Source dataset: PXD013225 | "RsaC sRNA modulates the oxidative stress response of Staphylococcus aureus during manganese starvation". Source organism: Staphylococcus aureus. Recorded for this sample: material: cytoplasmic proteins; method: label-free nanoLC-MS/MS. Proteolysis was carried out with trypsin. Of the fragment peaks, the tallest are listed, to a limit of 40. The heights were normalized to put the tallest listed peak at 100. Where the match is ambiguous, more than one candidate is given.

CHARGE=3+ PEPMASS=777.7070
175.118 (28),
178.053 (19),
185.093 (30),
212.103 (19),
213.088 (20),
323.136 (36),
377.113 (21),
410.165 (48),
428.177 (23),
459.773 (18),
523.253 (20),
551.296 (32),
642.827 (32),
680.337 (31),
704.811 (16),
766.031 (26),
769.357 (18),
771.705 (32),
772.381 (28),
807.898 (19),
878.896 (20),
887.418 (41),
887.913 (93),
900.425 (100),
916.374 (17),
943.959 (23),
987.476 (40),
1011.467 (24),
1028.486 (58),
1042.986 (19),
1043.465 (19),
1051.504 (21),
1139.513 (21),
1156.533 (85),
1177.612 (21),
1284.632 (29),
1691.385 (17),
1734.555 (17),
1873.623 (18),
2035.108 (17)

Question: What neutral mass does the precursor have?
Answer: By the relation M = (m/z − 1.00728) × 3, M is 2330.099 Da.

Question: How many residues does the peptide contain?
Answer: It contains 19 residues.

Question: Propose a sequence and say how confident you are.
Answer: QTQSIC(cam)SELKQQGYEQTFR
Certainty: 99%
Other contenders: none found

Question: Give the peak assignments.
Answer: 900.425 y7, 1156.533 y9, 1028.486 y8, 887.418 y14++, 987.476 y16++, 551.296 y4, 771.705 parent-H2O+++, 642.827 y10++, 680.337 y5, 1284.632 y10, 175.118 y1, 428.177 b4-NH3, 943.959 y15++, 1051.504 y17++, 1139.513 y9-NH3, 377.113 int(C(cam)SE), 213.088 b2-NH3, 878.896 y14-NH3++, 212.103 b2-H2O, 1042.986 y17-NH3++

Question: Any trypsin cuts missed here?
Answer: Count: 1. Location: after K10.

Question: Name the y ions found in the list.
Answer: y1, y4, y5, y7, y8, y9, y10, y14, y15, y16 and y17.

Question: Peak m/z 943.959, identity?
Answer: For m/z 943.959, the assignment is y15++: the last 15 residues (ICSELKQQGYEQTFR), charge 2+.

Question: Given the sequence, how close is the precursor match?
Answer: Referenced to the computed m/z of 777.7060, the error is +1.3 ppm.